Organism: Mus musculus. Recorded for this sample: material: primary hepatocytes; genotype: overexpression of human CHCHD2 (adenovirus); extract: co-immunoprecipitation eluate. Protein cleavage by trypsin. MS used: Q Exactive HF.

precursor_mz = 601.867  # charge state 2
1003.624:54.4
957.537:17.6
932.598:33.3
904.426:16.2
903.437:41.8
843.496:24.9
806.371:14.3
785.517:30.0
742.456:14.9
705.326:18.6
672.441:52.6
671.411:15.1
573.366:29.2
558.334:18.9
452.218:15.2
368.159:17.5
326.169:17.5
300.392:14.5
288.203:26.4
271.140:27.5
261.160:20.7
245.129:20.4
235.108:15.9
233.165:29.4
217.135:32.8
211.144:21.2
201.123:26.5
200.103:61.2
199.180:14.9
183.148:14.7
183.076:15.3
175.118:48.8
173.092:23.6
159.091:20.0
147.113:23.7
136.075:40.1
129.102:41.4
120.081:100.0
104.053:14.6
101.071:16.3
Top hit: AQAFLVLTALR, confident, 99%
Modified residues: none | Formula: C56H95N15O14 | Measured neutral mass: 1201.719 Da | Stretches of unproven order: A1-Q2, L7-A9
Marked peaks: 175.118: y1, 288.203: y2, 573.366: y5, 672.441: y6, 785.517: y7, 932.598: y8, 1003.624: y9, 200.103: b2, 271.140: b3, 183.076: b2-NH3, 173.092: int. TA, 233.165: int. FL-CO, 261.160: int. FL, 101.071: immonium Q, 120.081: immonium F